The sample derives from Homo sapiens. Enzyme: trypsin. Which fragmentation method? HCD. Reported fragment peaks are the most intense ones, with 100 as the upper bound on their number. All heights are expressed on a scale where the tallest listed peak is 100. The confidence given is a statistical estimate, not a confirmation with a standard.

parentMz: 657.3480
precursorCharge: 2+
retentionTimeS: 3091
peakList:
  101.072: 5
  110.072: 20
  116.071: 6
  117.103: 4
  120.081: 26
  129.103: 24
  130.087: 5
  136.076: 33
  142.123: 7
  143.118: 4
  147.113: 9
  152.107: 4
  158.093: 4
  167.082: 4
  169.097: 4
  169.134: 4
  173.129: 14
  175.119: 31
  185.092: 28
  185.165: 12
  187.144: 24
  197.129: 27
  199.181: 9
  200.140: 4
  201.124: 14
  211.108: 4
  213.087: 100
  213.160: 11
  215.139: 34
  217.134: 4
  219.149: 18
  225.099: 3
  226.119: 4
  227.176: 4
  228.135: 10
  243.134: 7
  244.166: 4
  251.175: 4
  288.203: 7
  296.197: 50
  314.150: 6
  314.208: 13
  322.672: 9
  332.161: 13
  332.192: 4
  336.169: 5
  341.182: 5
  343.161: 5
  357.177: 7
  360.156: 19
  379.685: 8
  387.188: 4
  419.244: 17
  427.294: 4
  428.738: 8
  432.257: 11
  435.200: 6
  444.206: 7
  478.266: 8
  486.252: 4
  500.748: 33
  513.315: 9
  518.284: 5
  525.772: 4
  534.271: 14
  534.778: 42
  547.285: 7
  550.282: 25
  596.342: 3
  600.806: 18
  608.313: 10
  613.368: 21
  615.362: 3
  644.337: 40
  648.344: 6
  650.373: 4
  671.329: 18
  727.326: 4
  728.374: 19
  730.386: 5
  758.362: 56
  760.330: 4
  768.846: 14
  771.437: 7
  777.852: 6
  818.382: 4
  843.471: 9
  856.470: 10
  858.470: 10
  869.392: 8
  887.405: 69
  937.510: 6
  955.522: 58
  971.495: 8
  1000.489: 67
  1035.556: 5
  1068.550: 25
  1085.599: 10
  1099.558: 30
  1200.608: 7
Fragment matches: 175.119 = y1 +R, 288.203 = y2 +L, 419.244 = y3 +M, 534.271 = y4 +D, 671.329 = y5 +H, 336.169 = y5^2, 758.362 = y6 +S, 379.685 = y6^2, 887.405 = y7 +E, 444.206 = y7^2, 1000.489 = y8 +L, 500.748 = y8^2, 1099.558 = y9 +V, 550.282 = y9^2, 1200.608 = y10 +T, 600.806 = y10^2, 215.139 = b2 +LT, 314.208 = b3 +V, 427.294 = b4 +L, 158.093 = y1-17, 869.392 = y7-18, 435.200 = y7-18^2, 197.129 = b2-18, 296.197 = b3-18, 187.144 = a2, 648.344 = p-18^2, 173.129 = int(TV-28), 185.165 = int(VL-28), 201.124 = int(TV), 213.160 = int(VL), 225.099 = int(SH), 243.134 = int(LE), 110.072 = immonium H
Peptide call: LTVLESHDMLR (confident, 99%)
Elemental formula: C56H96N16O18S
Precursor error: +0.4 ppm
Share of listed intensity explained: 46%
Bonds covered: 10 of 10
From protein: Ubiquitin-protein ligase E3B (UBE3B, Q7Z3V4)
Protein positions: 275-285
Precursor neutral mass: 1312.681 Da
Probably mixed in: VQEILDNVQVR [z=2] - 228.135 = b2, 357.177 = b3, 615.362 = y5, 730.386 = y6, 843.471 = y7, 1085.599 = y9